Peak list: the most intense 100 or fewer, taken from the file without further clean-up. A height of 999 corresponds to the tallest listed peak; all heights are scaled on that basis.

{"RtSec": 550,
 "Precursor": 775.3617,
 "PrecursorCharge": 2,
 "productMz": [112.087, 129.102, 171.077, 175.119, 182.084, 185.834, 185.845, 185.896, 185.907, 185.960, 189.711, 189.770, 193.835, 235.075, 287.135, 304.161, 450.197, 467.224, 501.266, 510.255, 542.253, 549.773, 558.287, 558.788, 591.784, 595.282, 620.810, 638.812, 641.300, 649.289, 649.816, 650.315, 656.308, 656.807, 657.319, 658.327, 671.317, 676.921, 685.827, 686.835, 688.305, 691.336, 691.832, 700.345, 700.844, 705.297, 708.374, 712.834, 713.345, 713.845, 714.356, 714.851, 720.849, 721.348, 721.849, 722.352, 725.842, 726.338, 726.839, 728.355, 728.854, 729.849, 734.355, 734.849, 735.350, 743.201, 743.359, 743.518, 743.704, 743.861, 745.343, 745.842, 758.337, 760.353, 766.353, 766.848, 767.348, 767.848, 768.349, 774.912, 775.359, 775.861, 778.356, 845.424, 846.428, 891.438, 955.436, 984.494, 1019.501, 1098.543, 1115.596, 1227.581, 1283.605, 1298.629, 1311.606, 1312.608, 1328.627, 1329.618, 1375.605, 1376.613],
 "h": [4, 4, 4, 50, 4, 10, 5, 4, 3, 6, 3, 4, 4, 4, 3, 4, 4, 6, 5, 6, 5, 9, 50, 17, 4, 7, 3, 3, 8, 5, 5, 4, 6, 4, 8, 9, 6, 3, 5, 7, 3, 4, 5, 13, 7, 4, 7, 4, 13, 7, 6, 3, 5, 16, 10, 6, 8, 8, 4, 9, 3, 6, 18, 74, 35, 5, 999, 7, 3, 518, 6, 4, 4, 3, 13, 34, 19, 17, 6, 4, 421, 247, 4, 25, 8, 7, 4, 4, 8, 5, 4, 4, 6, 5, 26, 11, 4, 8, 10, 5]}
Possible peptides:
* SM[+15.9949]AENRHLQYER, 90%
Molecular formula: C63H100N22O22S | Mass error: -1.0 ppm | Backbone bonds with an ion: 9 of 11 | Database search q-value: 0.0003 | From protein: Thiol S-methyltransferase TMT1B (TMT1B, Q6UX53) | Protein's organism: Homo sapiens | Residues whose order the peaks leave open: S1-M2, A3-E4
Labelled peaks:
112.087	R-17 immonium
171.077	b2-64
175.119	y1
235.075	b2
287.135	y2-17
304.161	y2
450.197	y3-17
467.224	y3
501.266	y7(2+)
542.253	b9(2+)
549.773	y8-17(2+)
558.287	y8(2+)
558.788	y8(2+) iso1
595.282	y4
641.300	b6-64
649.816	y10-17(2+)
650.315	y10-17(2+) iso1
658.327	y10(2+)
688.305	b11(2+)
691.336	y5-17
705.297	b6
708.374	y5
743.359	prec-64(2+)
743.861	prec-64(2+) iso1
766.353	prec-18(2+)
766.848	prec-17(2+)
767.348	prec-17(2+) iso1
767.848	prec-17(2+) iso2
768.349	prec-17(2+) iso3
775.359	prec(2+)
775.861	prec(2+) iso1
778.356	b7-64
845.424	y6
846.428	y6 iso1
891.438	b8-64
955.436	b8
984.494	y7-17
1019.501	b9-64
1098.543	y8-17
1227.581	y9-17
1298.629	y10-17
1311.606	b11-64
1312.608	b11-64 iso1
1375.605	b11
1376.613	b11 iso1

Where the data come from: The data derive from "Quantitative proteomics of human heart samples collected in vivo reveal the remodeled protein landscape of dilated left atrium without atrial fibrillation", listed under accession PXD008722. Source species: Homo sapiens. Sample details: material: right atrium biopsy; clinical group: mitral valve regurgitation; fraction: 9. The protease used was trypsin. The fragmentation method was HCD, and the measurements were made on Q Exactive.